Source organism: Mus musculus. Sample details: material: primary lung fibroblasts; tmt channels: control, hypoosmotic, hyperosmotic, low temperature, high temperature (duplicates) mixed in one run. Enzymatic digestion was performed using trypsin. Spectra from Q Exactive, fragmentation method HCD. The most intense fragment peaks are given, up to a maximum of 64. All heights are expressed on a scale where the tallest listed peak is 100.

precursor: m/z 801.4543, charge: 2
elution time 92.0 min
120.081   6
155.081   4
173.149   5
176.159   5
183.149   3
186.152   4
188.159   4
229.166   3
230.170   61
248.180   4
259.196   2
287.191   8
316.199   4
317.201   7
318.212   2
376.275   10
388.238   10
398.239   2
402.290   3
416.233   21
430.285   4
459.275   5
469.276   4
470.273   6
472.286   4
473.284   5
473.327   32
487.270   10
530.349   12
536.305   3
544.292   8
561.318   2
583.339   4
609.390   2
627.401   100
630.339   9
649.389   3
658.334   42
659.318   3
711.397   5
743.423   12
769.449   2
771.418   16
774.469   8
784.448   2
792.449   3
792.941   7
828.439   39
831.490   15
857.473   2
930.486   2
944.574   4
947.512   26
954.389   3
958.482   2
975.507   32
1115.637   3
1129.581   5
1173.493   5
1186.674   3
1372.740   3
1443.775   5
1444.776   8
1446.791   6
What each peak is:
- y4, 627.401
- intact tag, 230.170
- b5, 658.334
- b7, 828.439
- b8, 975.507
- y2, 473.327
- a8, 947.512
- b2, 416.233
- b6, 771.418
- y6, 831.490
- a6, 743.423
- y3, 530.349
- y1, 376.275
- b3, 487.270
- a2, 388.238
- a5, 630.339
- b1, 287.191
- b4, 544.292
- y5, 774.469
- precursor-NH3++, 792.941
- imm F, 120.081
- b10, 1129.581
- a3, 459.275
- y7, 944.574
- internal PG, 155.081
- y9, 1115.637
- precursor-H2O++, 792.449
- y10, 1186.674
- b8-NH3, 958.482
- a1, 259.196
- y4-H2O, 609.390
Suggested sequence: (tmt)-GEAGNIGFPGPK(tmt) (99%)
Modifications: a TMT 6/10/11-plex tag on the N-terminus and a TMT 6/10/11-plex tag on K12; Formula: C67[13C]8H118N16[15N]2O20; Precursor mass error: -2.4 ppm; Explained intensity: 80%; Bonds covered: 11 of 11; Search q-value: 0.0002; Source protein: Collagen alpha-2(I) chain (Col1a2, Q01149); Observed mass: 1600.894 Da; Order not shown by the fragments: none